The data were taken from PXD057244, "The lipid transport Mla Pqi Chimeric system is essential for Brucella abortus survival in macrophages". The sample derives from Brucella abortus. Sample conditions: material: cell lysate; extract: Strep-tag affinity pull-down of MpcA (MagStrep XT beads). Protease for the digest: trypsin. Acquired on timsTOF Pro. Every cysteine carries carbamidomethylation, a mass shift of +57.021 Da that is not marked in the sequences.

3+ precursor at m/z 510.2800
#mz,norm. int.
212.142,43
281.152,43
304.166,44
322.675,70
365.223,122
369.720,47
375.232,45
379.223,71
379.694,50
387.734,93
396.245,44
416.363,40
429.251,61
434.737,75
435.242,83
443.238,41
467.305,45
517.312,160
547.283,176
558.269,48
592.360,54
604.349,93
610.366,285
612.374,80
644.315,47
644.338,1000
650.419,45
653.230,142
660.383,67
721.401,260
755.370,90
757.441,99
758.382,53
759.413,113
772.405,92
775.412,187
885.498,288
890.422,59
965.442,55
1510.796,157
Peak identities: y6 2+ 322.675, y3 375.232, b6 2+ 379.223, b7-NH3 2+ 434.737, b7-NH3 2+ isotope 435.242, y5 547.283, b5-H2O 592.360, b5 610.366, y6 644.338, y7-NH3 755.370, b6 757.441, y7 772.405, b7 885.498
Peptide call: RKLPDFQPGDTVR
Assignment confidence: fairly confident, 90%
Mass error: +1.6 ppm
Matched intensity: 52%
Cleavages seen: 5 of 12
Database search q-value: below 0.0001
Protein: Large ribosomal subunit protein bL19 (rplS, Q57AY9)
Residues: 20-32
Species: Brucella abortus
Observed mass: 1527.818 Da
Order taken from the database: R1-D5, G9-D10, T11-R13